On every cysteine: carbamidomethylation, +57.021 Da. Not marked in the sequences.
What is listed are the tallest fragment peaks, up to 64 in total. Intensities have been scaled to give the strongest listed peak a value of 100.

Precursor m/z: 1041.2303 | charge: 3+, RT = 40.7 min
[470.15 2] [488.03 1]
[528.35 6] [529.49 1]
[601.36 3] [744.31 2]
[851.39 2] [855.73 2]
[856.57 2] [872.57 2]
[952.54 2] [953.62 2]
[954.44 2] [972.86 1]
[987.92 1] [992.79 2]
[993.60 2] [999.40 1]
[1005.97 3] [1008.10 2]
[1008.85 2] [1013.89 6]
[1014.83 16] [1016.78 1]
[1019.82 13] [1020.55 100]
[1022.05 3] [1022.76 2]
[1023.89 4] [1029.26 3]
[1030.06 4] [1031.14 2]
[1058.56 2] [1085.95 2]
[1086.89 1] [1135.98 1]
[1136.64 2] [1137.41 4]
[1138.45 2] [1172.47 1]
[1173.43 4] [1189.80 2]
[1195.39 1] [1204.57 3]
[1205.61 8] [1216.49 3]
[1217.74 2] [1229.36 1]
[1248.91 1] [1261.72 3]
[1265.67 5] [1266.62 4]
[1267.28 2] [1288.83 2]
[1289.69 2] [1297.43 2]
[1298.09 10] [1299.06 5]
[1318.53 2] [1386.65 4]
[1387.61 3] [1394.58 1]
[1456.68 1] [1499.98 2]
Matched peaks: [(528.35, "y5"), (744.31, "y7 +SE"), (872.57, "y8 +K"), (1216.49, "y11 +GTW"), (1386.65, "y13 +GL"), (855.73, "y16 2+ +PLI"), (1204.57, "y22 2+"), (601.36, "b6"), (952.54, "b9 +LHT"), (1137.41, "b11 +GQ"), (1265.67, "b12 +K"), (1298.09, "b24 2+"), (470.15, "b5-H2O"), (529.49, "y5 iso1"), (1138.45, "b11 iso1"), (1266.62, "b12 iso1"), (1387.61, "y13 iso1")]
ID: (ac)-TASSVLLHTGQKM(ox)PLIGLGTWKSEPGQVK (0.99)
Formula: C139H229N37O42S
Order not shown by the fragments: T1-L6, H8-T9, G10-Q11, P14-I16, G17-L18, G19-W21, S23-E24, P25-K29

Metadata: Organism: Mus musculus. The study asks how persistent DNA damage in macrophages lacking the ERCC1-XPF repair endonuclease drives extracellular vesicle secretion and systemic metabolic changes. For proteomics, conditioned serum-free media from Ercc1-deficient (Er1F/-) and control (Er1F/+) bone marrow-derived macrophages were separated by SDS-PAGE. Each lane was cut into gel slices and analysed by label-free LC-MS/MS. Experimental condition: run type: fraction series; material: bone marrow-derived macrophage conditioned medium; medium: serum-free medium; time: 24 hours culture; extract: SDS-PAGE gel slices, in-gel trypsin digest. enzyme=trypsin. MS used: LTQ Orbitrap. Fragment masses are of low resolution, good to about 0.5 m/z.